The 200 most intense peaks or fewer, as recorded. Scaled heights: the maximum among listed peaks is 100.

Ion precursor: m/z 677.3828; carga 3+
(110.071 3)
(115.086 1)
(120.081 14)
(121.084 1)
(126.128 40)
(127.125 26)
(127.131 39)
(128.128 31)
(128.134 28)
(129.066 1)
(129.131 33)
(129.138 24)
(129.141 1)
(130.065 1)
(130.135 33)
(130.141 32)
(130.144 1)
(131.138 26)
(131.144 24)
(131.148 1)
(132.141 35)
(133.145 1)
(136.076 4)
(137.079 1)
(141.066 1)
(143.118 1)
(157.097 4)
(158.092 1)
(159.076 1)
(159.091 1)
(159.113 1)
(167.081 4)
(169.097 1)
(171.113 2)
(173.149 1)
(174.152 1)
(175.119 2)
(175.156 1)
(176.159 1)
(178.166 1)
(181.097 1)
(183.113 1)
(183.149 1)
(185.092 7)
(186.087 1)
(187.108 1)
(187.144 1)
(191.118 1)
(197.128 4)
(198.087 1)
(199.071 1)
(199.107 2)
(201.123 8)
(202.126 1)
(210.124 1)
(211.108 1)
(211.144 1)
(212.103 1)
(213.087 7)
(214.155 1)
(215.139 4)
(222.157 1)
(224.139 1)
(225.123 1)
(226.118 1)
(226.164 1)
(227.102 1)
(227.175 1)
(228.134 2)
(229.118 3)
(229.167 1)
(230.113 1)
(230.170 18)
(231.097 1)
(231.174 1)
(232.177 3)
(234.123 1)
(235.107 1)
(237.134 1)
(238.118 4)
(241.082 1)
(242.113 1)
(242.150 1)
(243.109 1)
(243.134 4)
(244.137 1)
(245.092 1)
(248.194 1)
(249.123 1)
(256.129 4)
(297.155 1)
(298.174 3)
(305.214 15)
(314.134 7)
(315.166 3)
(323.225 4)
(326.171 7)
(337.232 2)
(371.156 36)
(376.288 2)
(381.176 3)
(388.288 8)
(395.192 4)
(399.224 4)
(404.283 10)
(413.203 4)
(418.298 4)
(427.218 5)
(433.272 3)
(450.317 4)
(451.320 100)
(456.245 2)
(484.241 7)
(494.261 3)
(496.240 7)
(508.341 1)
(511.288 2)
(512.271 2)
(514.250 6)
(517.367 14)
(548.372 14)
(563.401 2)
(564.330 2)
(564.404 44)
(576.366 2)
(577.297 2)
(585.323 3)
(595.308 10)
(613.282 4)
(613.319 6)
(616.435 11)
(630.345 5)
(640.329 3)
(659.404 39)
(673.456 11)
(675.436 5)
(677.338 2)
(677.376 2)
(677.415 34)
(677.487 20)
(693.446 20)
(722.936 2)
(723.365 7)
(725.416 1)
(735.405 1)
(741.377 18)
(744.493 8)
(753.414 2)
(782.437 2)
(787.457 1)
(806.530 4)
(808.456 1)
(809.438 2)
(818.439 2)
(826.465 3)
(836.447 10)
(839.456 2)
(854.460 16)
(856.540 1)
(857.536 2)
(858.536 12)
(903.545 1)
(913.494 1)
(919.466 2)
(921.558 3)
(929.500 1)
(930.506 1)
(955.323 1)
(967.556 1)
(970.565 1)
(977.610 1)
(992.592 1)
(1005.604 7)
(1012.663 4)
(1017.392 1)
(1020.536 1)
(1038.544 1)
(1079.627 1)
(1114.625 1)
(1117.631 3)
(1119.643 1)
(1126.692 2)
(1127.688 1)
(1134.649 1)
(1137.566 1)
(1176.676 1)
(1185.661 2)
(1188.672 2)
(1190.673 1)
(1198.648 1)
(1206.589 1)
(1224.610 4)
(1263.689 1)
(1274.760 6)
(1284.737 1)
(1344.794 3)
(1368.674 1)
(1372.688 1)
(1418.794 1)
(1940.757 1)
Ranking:
1. TPDLSVQLPSADLELK(tmtpro), 0.99
Chemical formula: C84[13C]7H153N19[15N]2O30; Explained intensity: 64%; Bond coverage: 14 of 15; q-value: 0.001; Organism: Mus musculus; Order not shown by the fragments: T1-P2
Ions assigned: reporter ion (126.128); reporter ion (127.125); reporter ion (127.131); reporter ion (128.128); reporter ion (128.134); reporter ion (129.131); reporter ion (129.138); reporter ion (129.141); reporter ion (130.135); reporter ion (130.141); reporter ion (130.144); reporter ion (131.138); reporter ion (131.144); reporter ion (131.148); reporter ion (132.141); reporter ion (133.145); a2+ (171.113); b2-H2O+ (181.097); b2+ (199.107); y1++ (226.164); internal PSA-H2O (238.118); internal PSA (256.129); internal SVQ-H2O (297.155); internal LPS (298.174); whole tag (305.214); b3+ (314.134); internal SVQ (315.166); internal PDL (326.171); internal PSAD (371.156); a4+ (399.224); internal PDLS (413.203); b4+ (427.218); y1+ (451.320); internal PSADL (484.241); b5-H2O+ (496.240); internal PDLSV (512.271); b5+ (514.250); y2+ (564.404); a6+ (585.323); b6-H2O+ (595.308); internal PSADLE (613.282); b6+ (613.319); internal PDLSVQ (640.329); y3-H2O+ (675.436); y3+ (693.446); b7-H2O+ (723.365); b7+ (741.377); y4+ (806.530); a8+ (826.465); b8-H2O+ (836.447); b8+ (854.460); y5-H2O+ (903.545); y5+ (921.558); y6+ (992.592); b10-H2O+ (1020.536); b10+ (1038.544); y7+ (1079.627); y8+ (1176.676); b12-H2O+ (1206.589); b12+ (1224.610)

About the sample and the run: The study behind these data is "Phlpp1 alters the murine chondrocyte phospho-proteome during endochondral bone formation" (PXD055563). The sample was taken from Mus musculus. Sample details: material: chondrocytes; extract: total protein (unenriched); fraction: 08. The peptides result from digestion with trypsin. Note that the instrument was Orbitrap Fusion Lumos.